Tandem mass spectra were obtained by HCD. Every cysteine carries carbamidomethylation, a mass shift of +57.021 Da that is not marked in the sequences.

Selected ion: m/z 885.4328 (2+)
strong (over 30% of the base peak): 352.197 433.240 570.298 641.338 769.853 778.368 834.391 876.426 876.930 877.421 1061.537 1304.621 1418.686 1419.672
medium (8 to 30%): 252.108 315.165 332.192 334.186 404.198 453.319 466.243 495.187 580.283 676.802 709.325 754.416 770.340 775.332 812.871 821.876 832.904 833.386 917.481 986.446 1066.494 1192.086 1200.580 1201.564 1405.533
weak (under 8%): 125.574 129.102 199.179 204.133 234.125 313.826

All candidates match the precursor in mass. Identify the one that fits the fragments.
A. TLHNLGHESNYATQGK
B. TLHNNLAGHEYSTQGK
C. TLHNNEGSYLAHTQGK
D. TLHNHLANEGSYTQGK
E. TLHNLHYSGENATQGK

C fits best.

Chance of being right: 0.99
Peak assignments: [(204.133, "y2"), (332.192, "y3"), (433.240, "y4"), (570.298, "y5"), (641.338, "y6"), (754.416, "y7"), (917.481, "y8"), (1061.537, "y10"), (1304.621, "y12"), (778.368, "y14++"), (352.197, "b3"), (466.243, "b4"), (580.283, "b5"), (709.325, "b6"), (129.102, "y1-H2O"), (315.165, "y3-NH3"), (769.853, "y14-NH3++"), (334.186, "b3-H2O"), (876.426, "precursor-H2O++"), (252.108, "internal HN"), (876.930, "precursor-H2O++ isotope")]